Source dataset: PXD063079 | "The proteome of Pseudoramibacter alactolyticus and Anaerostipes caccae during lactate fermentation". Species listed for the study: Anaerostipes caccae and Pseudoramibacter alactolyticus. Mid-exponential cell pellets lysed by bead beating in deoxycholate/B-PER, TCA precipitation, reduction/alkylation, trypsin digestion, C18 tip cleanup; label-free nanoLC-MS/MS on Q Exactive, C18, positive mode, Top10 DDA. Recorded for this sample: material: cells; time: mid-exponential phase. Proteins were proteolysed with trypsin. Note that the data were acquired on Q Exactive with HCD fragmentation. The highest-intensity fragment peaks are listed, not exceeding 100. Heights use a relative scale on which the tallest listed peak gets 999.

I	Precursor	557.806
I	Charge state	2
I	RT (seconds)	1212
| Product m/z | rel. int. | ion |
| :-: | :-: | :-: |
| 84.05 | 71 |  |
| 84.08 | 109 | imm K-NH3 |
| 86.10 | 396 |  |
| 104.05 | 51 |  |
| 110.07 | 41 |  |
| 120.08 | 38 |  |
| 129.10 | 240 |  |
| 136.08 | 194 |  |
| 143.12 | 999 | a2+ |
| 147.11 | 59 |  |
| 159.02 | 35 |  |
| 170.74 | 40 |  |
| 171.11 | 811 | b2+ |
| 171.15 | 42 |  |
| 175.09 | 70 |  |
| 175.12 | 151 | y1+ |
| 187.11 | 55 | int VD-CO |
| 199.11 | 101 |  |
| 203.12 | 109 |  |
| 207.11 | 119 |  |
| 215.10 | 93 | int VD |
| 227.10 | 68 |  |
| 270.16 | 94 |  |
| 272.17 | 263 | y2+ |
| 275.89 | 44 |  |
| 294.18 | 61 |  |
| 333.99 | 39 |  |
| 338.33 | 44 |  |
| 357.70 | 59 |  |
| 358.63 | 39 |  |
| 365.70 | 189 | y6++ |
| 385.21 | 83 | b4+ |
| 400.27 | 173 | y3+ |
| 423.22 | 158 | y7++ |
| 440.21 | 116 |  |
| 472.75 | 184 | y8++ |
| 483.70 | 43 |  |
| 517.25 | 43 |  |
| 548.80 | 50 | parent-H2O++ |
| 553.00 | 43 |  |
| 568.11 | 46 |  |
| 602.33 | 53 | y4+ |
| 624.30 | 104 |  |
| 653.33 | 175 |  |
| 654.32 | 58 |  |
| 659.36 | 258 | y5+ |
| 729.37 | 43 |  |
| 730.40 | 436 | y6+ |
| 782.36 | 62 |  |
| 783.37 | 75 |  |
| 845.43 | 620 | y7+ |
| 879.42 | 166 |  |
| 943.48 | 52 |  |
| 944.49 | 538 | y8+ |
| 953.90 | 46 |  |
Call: AVVDAGW(ox)KPR (fairly confident)
Modifications: oxidation on W7 | Calculated mass: 1113.5931 Da | Bonds covered: 8 of 9 | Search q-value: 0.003 | Protein: Electron transfer flavoprotein FAD-binding domain protein (etfA, B0M9M9) | Organism: Anaerostipes caccae | Precursor neutral mass: 1113.597 Da | Stretches of unproven order: A1-V2